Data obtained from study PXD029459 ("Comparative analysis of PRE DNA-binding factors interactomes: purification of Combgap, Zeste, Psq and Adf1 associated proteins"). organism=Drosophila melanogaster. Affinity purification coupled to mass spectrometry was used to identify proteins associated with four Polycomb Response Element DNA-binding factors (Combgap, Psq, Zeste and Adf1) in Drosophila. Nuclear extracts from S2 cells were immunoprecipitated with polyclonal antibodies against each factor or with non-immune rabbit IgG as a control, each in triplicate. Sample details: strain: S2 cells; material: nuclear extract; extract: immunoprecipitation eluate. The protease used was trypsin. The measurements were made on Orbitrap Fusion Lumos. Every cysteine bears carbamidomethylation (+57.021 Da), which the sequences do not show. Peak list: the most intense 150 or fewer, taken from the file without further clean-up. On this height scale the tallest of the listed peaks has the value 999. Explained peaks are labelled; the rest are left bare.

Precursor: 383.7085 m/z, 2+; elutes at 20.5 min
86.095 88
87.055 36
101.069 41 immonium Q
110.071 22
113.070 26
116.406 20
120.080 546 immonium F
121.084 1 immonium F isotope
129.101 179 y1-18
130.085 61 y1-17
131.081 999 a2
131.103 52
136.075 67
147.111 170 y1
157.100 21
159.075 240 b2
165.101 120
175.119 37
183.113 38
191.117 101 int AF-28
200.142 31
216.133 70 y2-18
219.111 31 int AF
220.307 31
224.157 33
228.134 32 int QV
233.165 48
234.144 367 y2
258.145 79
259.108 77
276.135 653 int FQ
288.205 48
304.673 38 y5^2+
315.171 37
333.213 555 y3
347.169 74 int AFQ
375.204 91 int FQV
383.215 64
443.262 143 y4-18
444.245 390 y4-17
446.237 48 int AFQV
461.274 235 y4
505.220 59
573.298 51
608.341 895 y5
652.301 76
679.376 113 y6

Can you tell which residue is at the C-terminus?
K, lysine.

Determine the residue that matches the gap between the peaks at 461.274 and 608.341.
The two peaks differ by 147.067; this matches phenylalanine (F), residue mass 147.068.

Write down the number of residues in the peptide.
Its length is 7 residues.

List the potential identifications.
SAFQVSK
Confidence: firm, 99%
Alternatives: none